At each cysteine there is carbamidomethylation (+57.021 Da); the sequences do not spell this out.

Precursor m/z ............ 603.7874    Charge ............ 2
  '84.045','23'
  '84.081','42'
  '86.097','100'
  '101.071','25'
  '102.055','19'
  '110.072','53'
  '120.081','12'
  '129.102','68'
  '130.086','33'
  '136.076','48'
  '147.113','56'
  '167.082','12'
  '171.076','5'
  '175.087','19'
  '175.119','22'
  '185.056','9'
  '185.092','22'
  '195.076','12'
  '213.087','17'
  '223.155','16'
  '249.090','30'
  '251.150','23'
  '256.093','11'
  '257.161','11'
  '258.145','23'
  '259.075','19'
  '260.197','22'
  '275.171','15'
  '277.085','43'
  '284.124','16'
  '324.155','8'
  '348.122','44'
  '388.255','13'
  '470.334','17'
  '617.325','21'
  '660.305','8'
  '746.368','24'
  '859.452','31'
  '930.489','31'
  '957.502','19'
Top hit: M[Oxidation]EALENDLQK (99%)
Modifications: oxidation on M1
Precursor error: +0.4 ppm
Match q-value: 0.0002
Neutral mass: 1205.560 Da
Peaks accounted for:
imm. E-H2O	84.045
imm. K-NH3	84.081
imm. L/I	86.097
imm. Q	101.071
imm. E	102.055
y1-H2O	129.102
y1-NH3	130.086
y1	147.113
b2-CH4SO	213.087
a2	249.090
y2-H2O	257.161
y2-NH3	258.145
b2-H2O	259.075
y2	275.171
b2	277.085
b3-CH4SO	284.124
b3	348.122
y3	388.255
y5	617.325
y6	746.368
y7	859.452
y8	930.489

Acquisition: The digest was prepared with trypsin. Instrument for these spectra: Q Exactive.